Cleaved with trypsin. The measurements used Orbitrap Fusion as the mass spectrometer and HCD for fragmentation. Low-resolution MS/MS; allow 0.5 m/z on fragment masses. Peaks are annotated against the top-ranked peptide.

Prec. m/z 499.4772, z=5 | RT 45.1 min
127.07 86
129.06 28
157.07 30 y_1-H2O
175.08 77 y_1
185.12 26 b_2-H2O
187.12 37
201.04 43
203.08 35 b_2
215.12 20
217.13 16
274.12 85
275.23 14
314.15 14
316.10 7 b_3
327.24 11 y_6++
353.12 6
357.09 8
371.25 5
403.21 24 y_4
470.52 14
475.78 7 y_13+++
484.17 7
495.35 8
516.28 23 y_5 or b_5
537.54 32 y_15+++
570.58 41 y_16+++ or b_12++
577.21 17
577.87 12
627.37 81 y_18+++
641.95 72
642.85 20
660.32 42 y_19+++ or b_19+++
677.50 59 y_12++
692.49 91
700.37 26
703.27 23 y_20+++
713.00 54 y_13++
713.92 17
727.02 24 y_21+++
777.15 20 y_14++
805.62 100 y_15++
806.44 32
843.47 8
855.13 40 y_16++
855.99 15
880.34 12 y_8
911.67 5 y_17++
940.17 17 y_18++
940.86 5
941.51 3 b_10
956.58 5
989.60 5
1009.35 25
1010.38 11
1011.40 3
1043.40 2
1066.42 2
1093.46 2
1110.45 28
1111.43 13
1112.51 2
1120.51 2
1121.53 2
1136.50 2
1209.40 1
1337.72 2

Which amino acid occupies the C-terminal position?
Arginine, symbol R.

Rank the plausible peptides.
AMLAEVGLVGKAPGRYNLHLGGNR [99%]